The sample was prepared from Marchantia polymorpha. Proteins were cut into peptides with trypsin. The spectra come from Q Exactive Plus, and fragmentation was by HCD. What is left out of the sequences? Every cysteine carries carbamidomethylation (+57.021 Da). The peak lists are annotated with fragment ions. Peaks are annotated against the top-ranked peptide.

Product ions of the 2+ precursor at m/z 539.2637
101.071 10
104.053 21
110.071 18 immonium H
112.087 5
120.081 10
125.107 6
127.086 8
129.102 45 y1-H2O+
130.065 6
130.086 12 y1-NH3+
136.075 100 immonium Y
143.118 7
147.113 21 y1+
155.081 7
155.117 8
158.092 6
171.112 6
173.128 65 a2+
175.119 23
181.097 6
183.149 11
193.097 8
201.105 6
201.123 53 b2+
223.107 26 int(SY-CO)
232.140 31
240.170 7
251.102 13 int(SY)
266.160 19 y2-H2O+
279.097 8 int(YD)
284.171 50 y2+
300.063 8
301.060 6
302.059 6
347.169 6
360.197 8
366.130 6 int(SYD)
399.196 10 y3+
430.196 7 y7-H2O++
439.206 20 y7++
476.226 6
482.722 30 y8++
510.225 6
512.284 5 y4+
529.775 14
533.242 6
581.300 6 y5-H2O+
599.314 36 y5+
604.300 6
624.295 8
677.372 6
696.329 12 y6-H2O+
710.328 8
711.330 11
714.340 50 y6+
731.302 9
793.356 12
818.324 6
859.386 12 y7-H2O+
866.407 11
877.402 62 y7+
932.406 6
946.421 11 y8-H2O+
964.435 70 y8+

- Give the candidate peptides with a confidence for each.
  - LSYDSLDHK [99%]

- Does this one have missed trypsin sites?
  None present.

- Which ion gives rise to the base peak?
  The peak at m/z 136.075 comes from immonium Y, that is, the immonium ion of tyrosine.